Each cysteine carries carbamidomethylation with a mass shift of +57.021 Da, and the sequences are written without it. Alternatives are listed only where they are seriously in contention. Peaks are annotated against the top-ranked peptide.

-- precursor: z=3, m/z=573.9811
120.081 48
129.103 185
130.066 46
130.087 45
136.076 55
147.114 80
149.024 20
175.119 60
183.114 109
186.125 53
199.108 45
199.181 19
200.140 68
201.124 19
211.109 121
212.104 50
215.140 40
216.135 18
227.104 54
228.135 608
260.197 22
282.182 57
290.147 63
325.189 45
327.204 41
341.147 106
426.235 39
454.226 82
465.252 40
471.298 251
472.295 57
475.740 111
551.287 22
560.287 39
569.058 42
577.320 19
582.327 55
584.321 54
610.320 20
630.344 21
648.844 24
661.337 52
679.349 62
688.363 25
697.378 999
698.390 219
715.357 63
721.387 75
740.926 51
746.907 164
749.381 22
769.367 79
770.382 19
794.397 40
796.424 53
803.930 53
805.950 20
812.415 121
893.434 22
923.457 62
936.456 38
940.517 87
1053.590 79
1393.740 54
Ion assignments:
y1 +K: 147.114
y2 +I: 260.197
y4 +PN: 471.298
y6 +PE: 697.378
y7 +D: 812.415
y8 +K: 940.517
y9 +L: 1053.590
y10(2+) +N: 584.321
y11(2+) +E: 648.844
y12 +P: 1393.740
y12(3+): 465.252
y13(2+) +V: 746.907
y14(2+) +N: 803.930
b2 +LN: 228.135
b3 +V: 327.204
y1-18: 129.103
y1-17: 130.087
y5-18: 582.327
y7-18: 794.397
y12-18(2+): 688.363
b2-17: 211.109
a2: 200.140
int. PE-28: 199.108
int. PN: 212.104
int. PE: 227.104
int. PNI: 325.189
int. PEN: 341.147
int. PEPNI: 551.287
Leading candidate: LNVPENLKDPEPNIK
How sure: 0.99
PTMs: none; Formula: C76H126N20O25; Monoisotopic mass: 1718.9203 Da; Precursor error: +0.7 ppm; Matched intensity: 65%; Protein match: Microtubule-associated protein 1B (Map1b, P14873); Position in protein: 359-373; Specificity: one end was not made by the enzyme

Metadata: organism=Mus musculus. Sample conditions: strain: Neuro2A; material: cells; genotype: BioID-EML1 wild type; treatment: biotin; dose: 0.05 mM; extract: streptavidin pull-down of biotinylated proteins. The protein sample was treated with trypsin for digestion. The instrument in this experiment was Q Exactive; ions were fragmented by HCD.